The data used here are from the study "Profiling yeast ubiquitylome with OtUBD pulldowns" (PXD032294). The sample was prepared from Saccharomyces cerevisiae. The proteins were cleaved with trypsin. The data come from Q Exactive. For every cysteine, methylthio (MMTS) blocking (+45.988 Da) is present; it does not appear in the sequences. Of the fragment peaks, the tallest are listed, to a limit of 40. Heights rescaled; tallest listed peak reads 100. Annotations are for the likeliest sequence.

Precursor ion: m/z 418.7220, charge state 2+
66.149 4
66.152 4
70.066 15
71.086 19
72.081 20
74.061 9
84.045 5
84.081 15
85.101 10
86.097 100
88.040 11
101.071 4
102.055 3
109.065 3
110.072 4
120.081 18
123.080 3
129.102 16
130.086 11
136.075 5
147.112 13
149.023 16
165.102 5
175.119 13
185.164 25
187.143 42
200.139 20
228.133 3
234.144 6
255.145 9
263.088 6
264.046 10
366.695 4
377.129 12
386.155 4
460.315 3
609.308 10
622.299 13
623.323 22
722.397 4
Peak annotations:
- y1 +K, 147.112
- y2 +S, 234.144
- y4 +LL, 460.315
- y5 +C, 609.308
- y6 +L, 722.397
- b2 +NL, 228.133
- b3 +C, 377.129
- y1-H2O, 129.102
- y1-NH3, 130.086
- a2, 200.139
- immonium K-NH3, 84.081
- immonium L/I, 86.097
Interpretation: NLCLLSK
Estimated confidence: 99%
Mods: only the fixed ones
Elemental formula: C35H65N9O10S2
Monoisotopic mass: 835.4296 Da
Precursor error: -0.2 ppm
Explained intensity: 41%
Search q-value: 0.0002
From protein: Histone acetyltransferase ESA1 (ESA1, Q08649)
Protein positions: 250-256
Protein's organism: Saccharomyces cerevisiae
Observed mass: 835.429 Da